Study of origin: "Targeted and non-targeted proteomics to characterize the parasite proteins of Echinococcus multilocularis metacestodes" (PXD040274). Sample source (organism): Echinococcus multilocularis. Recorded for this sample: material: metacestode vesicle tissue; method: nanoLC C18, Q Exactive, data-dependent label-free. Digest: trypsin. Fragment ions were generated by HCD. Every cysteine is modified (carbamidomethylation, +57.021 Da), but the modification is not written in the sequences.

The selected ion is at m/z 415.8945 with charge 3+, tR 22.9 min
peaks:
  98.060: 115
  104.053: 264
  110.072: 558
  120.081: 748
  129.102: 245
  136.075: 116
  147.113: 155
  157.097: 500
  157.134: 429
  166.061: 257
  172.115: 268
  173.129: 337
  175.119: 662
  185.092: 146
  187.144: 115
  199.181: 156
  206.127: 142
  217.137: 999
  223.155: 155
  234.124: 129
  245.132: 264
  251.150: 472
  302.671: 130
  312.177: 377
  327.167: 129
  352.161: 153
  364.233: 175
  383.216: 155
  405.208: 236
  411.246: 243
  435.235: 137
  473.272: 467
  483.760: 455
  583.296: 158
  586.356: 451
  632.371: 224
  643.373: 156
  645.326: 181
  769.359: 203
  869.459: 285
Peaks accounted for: 175.119 [y1]; 312.177 [y2]; 411.246 [y3]; 206.127 [y3++]; 583.296 [y5]; 769.359 [y7]; 251.150 [b2]; 364.233 [b3]; 223.155 [a2]; 352.161 [internal DVH]; 110.072 [immonium H]
Peptide call: IHLLDAGDVHR
ID confidence: confident
Backbone bonds with an ion: 7 of 10
Organism: Echinococcus multilocularis
Precursor neutral mass: 1244.662 Da
Order taken from the database: I1-H2, D5-A6, G7-D8